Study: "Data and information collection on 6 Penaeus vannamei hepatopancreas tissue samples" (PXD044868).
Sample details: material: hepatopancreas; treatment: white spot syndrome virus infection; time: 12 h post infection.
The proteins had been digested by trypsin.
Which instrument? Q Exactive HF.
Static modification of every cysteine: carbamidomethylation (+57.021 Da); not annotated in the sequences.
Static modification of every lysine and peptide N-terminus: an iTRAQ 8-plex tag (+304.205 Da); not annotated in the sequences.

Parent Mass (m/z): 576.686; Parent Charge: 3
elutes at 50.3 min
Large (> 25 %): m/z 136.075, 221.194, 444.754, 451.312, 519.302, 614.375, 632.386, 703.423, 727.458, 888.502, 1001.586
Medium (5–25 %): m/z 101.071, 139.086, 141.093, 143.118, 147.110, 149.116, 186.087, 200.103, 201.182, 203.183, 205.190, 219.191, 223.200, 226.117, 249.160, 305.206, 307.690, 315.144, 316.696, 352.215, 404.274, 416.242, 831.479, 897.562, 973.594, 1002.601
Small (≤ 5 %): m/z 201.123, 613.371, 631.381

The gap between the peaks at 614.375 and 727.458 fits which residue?
Difference 113.083, in line with leucine or isoleucine (L/I) (residue mass 113.084).

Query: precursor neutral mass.
That works out to 1727.036 Da: (m/z − 1.00728) × 3.

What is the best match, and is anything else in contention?
VDLAQGLLYK
Posterior probability: 99%

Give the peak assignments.
451.312 = y1 +K, 614.375 = y2 +Y, 307.690 = y2^2+, 727.458 = y3 +L, 897.562 = y5 +GL, 404.274 = b1 +V, 519.302 = b2 +D, 632.386 = b3 +L, 703.423 = b4 +A, 831.479 = b5 +Q, 888.502 = b6 +G, 1001.586 = b7 +L, 973.594 = a7, 186.087 = internal-QG, 200.103 = internal-AQ, 101.071 = Imm-Q, 136.075 = Imm-Y